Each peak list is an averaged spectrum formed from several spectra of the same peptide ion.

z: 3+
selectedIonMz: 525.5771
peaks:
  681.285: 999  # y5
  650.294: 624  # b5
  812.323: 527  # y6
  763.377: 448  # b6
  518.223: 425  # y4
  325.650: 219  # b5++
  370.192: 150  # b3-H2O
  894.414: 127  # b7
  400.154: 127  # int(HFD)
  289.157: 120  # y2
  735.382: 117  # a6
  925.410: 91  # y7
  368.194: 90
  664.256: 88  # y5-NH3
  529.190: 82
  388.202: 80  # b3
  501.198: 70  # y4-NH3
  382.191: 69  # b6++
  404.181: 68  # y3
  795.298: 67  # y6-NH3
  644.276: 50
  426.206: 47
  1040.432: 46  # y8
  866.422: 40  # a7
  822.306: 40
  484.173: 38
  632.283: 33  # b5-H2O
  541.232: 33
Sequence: HIHFDIMYNDNR (0.99)
Explained intensity: 92%; Bond coverage: 8 of 11

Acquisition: The sample originates from Zea mays. The spectra were recorded with CID fragmentation.